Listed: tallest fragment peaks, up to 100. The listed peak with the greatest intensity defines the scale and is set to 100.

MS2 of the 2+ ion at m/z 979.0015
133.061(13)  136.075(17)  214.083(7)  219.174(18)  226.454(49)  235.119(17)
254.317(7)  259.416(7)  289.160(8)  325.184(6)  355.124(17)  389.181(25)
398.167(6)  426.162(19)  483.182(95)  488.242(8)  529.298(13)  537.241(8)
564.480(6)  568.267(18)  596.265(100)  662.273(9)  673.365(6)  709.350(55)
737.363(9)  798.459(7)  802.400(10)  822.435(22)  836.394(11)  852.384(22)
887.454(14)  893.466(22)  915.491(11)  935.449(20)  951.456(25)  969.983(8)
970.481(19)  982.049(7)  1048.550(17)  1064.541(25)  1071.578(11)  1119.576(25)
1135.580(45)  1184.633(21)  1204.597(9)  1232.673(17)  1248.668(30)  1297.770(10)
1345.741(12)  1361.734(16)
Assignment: (pyro)-QQDAGLLLALVDTVTM(ox)NR
How sure: 99%
Mods: cyclisation to pyroglutamate on the N-terminus and oxidation on M16 | Chemical formula: C83H141N23O29S | Share of listed intensity explained: 59% | Bond coverage: 12 of 17 | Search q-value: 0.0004 | Measured neutral mass: 1955.988 Da | Residues whose order the peaks leave open: Q1-D3, T13-V14, T15-M16, N17-R18
Marked peaks:
289.160 → y2
537.241 → y4
737.363 → y6
852.384 → y7
951.456 → y8
1064.541 → y9
1135.580 → y10
1248.668 → y11
1361.734 → y12
355.124 → b3
426.162 → b4
483.182 → b5
596.265 → b6
709.350 → b7
822.435 → b8
893.466 → b9
673.365 → y6-CH4SO
887.454 → y8-CH4SO
1071.578 → y10-CH4SO
398.167 → a4
969.983 → parent-H2O²⁺
970.481 → parent-NH3²⁺

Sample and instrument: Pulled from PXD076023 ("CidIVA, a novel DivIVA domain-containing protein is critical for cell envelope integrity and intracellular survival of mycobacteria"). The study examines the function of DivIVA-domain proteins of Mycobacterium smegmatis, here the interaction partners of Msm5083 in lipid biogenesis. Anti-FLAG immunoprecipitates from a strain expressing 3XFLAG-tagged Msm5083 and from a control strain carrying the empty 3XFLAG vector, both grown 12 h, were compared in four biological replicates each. Experimental condition: organism: Mycobacterium smegmatis; material: cell lysate immunoprecipitate; treatment: anti-FLAG pull-down; time: 12 h growth. enzyme=trypsin. Instrument: orbitrap; fragmentation: HCD.